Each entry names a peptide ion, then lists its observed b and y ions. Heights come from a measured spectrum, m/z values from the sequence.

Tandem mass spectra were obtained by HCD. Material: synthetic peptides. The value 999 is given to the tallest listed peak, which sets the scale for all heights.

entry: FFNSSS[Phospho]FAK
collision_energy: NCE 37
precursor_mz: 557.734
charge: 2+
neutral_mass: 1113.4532
masses: [147.113, 218.150, 295.144, 365.218, 409.187, 532.217, 820.324, 967.392]
heights: [999, 659, 629, 799, 90, 90, 380, 110]
annotation: ["y1", "y2", "b2", "y3", "b3", "y4", "y7", "y8"]

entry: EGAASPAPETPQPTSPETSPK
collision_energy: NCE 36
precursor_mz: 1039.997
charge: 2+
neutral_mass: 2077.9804
masses: [147.113, 187.071, 244.166, 258.108, 329.146, 331.198, 416.178, 432.245, 513.230, 561.288, 584.267, 584.796, 635.320, 658.341, 745.373, 748.367, 783.886, 832.412, 846.420, 911.411, 943.473, 1008.463, 1071.532, 1168.584, 1233.575, 1269.632, 1398.675, 1495.728, 1566.765, 1663.817]
heights: [60, 90, 290, 200, 120, 130, 80, 130, 70, 20, 80, 60, 50, 599, 200, 50, 20, 20, 50, 20, 999, 10, 20, 619, 10, 110, 30, 260, 30, 70]
annotation: ["y1", "b2", "y2", "b3", "b4", "y3", "b5", "y4", "b6", "y5", "b7", "y11++", "y12++", "y6", "y7", "y14++", "y15++", "y16++", "y8", "b10", "y9", "b11", "y10", "y11", "b13", "y12", "y13", "y14", "y15", "y16"]

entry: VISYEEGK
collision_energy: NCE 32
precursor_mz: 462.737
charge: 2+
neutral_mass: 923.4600
masses: [147.113, 204.134, 213.160, 300.192, 333.177, 462.219, 625.283, 712.315, 825.399]
heights: [30, 220, 190, 20, 200, 150, 90, 999, 130]
annotation: ["y1", "y2", "b2", "b3", "y3", "y4", "y5", "y6", "y7"]

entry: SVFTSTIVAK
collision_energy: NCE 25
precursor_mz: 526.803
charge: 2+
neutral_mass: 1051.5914
masses: [147.113, 187.108, 218.150, 317.218, 334.176, 430.302, 433.753, 435.224, 531.350, 618.382, 719.430, 866.498]
heights: [20, 599, 30, 30, 80, 20, 360, 30, 40, 230, 320, 999]
annotation: ["y1", "b2", "y2", "y3", "b3", "y4", "y8++", "b4", "y5", "y6", "y7", "y8"]

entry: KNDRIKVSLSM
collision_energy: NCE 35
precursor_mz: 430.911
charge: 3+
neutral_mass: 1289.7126
masses: [150.058, 237.090, 358.172, 378.230, 427.764, 471.280, 527.822, 571.338, 581.816, 627.357, 755.452, 854.521, 941.553]
heights: [999, 410, 20, 40, 40, 140, 140, 120, 40, 60, 40, 20, 20]
annotation: ["y1", "y2", "b3", "b6++", "b7++", "b8++", "b9++", "b10++", "y10++", "b5", "b6", "b7", "b8"]

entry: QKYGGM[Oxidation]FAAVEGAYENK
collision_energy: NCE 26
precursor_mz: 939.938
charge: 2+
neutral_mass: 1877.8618
masses: [147.113, 261.156, 390.198, 420.224, 553.262, 681.320, 810.363, 811.861, 866.885, 875.909, 909.431, 970.445, 980.468, 1051.505, 1069.514, 1198.574, 1326.615, 1402.631, 1459.652, 1622.716]
heights: [122, 779, 122, 585, 609, 828, 999, 146, 171, 390, 609, 146, 658, 439, 439, 585, 122, 146, 512, 609]
annotation: ["y1", "y2", "y3", "b3", "y4", "y6", "y7", "y15++", "b16++", "y16++", "y8", "b9", "y9", "y10", "b10", "y11", "b13", "y13", "y14", "y15"]

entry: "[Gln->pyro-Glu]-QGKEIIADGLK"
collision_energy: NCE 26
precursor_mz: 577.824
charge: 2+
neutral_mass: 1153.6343
masses: [147.113, 260.197, 297.156, 317.218, 426.198, 432.245, 493.798, 503.282, 539.282, 616.366, 652.366, 723.404, 729.451, 838.430, 858.493, 895.452, 1008.536]
heights: [310, 60, 150, 679, 519, 160, 120, 669, 569, 999, 330, 70, 579, 360, 420, 120, 140]
annotation: ["y1", "y2", "b3", "y3", "b4", "y4", "y9++", "y5", "b5", "y6", "b6", "b7", "y7", "b8", "y8", "b9", "b10"]

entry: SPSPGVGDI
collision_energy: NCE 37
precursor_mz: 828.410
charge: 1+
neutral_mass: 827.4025
masses: [132.102, 185.092, 247.129, 272.124, 304.150, 369.177, 403.219, 426.198, 460.240, 525.267, 557.293, 582.288, 644.325, 697.315]
heights: [90, 509, 130, 330, 120, 30, 70, 949, 60, 80, 999, 20, 50, 30]
annotation: ["y1", "b2", "y2", "b3", "y3", "b4", "y4", "b5", "y5", "b6", "y6", "b7", "y7", "b8"]

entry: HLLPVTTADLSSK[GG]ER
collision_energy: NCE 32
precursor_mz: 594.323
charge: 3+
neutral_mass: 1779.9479
masses: [175.119, 231.147, 251.150, 280.681, 304.162, 317.169, 331.205, 360.685, 364.234, 417.227, 461.287, 474.741, 546.299, 560.355, 633.331, 661.403, 709.368, 720.363, 762.451, 765.910, 833.448, 948.474, 1019.512, 1061.599, 1120.559, 1221.607]
heights: [70, 40, 200, 20, 70, 20, 20, 50, 360, 50, 60, 20, 100, 270, 380, 120, 30, 999, 60, 20, 320, 789, 230, 20, 100, 60]
annotation: ["y1", "b4++", "b2", "b5++", "y2", "y4++", "b6++", "y5++", "b3", "y6++", "b4", "y7++", "y3", "b5", "y4", "b6", "y12++", "y5", "b7", "y13++", "y6", "y7", "y8", "b10", "y9", "y10"]

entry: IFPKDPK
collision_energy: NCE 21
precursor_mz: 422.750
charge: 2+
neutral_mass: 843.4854
masses: [147.113, 244.166, 261.160, 292.674, 366.208, 584.340, 601.334]
heights: [20, 999, 100, 40, 10, 330, 669]
annotation: ["y1", "y2", "b2", "y5++", "y6++", "y5", "b5"]